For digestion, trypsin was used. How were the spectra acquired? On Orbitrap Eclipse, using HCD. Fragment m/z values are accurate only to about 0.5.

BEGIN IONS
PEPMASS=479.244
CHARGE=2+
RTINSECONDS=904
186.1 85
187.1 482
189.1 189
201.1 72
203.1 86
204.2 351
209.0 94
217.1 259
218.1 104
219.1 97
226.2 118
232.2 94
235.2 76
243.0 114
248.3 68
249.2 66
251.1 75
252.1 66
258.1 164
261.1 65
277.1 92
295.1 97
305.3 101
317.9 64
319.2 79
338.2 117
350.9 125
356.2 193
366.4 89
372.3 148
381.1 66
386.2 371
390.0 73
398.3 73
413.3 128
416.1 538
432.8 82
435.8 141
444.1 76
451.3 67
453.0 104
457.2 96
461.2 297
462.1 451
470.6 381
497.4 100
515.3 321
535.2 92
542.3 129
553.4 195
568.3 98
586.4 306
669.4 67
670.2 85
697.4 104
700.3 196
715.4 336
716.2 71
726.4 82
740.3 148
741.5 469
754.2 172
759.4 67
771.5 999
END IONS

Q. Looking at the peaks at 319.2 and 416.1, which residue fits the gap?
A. Gap of 96.9 observed, consistent with residue mass 97.1 for proline (P).

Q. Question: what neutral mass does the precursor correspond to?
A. 956.473 Da, which is the difference m/z − 1.00728 multiplied by 2.

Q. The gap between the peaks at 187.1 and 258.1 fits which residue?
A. gap=71.0; residue=alanine (A); residue mass=71.0

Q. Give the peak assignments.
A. 186.1 -> y2-H2O, 187.1 -> b2, 204.2 -> y2, 258.1 -> b3, 277.1 -> y5(2+), 319.2 -> y3, 350.9 -> y6(2+), 386.2 -> y7(2+), 398.3 -> y4-H2O, 416.1 -> y4, 435.8 -> y8(2+), 470.6 -> parent-H2O(2+), 542.3 -> b5, 553.4 -> y5, 700.3 -> y6, 754.2 -> b7, 771.5 -> y7

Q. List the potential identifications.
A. SVAFHPDGK, 99%